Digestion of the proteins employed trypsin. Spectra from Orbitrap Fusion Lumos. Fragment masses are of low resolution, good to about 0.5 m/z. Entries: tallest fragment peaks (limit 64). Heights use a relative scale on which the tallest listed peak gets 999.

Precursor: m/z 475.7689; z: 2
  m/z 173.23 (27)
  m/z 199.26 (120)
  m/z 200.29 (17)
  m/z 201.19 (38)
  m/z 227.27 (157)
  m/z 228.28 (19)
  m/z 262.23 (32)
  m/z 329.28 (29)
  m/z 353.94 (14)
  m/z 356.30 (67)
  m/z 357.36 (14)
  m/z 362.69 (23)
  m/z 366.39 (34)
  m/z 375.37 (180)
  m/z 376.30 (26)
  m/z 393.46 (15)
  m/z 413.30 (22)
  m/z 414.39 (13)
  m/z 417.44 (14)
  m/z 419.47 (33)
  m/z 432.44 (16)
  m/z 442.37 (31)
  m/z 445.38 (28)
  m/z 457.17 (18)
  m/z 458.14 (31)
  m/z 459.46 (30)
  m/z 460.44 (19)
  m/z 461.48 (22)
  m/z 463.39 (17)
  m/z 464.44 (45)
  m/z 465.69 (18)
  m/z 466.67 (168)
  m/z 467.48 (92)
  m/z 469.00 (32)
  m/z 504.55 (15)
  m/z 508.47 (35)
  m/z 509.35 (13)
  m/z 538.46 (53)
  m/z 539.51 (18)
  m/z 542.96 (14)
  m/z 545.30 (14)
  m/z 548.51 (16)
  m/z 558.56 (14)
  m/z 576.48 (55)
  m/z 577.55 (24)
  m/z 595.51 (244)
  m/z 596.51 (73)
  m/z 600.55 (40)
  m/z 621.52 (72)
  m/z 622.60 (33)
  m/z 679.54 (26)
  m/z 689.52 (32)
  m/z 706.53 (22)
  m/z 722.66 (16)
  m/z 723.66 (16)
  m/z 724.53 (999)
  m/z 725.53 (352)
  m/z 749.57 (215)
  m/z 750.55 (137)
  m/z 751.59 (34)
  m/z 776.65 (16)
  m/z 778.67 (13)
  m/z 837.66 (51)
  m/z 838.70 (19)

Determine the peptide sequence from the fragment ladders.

Precursor at m/z 475.7689 and 2+, hence neutral mass 949.523 Da.

y series, C-terminal residue first, counted from water plus a proton (19.018):
y2 262.23: +243.21 = perhaps D + K/Q, or E + N, or G + W, or R + S (order unknown)
y3 375.37: +113.14 = L/I
y4 538.46: +163.09 = Y
y5 595.51: +57.05 = G
y6 724.53: +129.02 = E
y7 837.66: +113.13 = L/I
Spacing between the final y ion and MH+: 112.87 = L/I

Here is the b series, read from the N-terminus and starting from a proton (1.007):
b2 227.27: +226.26 = perhaps E + P, or L/I + L/I (order unknown)
b3 356.30: +129.03 = E
b4 413.30: +57.00 = G
b5 576.48: +163.18 = Y
b6 689.52: +113.04 = L/I
Between the last b ion and the whole peptide (MH+ - H2O): 243.00 = perhaps D + K/Q, or E + N, or G + W, or R + S (order unknown)

What the steps support is LLEGYL[243.21]; they leave the rest open. Any L could be I.

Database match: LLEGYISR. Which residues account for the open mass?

243.21: SR, 243.133 by calculation
Peptide mass: 949.523 Da (calculated).

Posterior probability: 99%
Ions assigned: 724.53 is y6; 725.53 is y6 13C; 595.51 is y5; 375.37 is y3; 466.67 is precursor-H2O++; 227.27 is b2; 199.26 is a2; 596.51 is y5 13C; 356.30 is b3; 576.48 is b5; 538.46 is y4; 837.66 is y7; 419.47 is y7++; 262.23 is y2; 689.52 is b6; 376.30 is y3 13C; 577.55 is b5 13C; 413.30 is b4; 706.53 is y6-H2O; 838.70 is y7 13C; 539.51 is y4 13C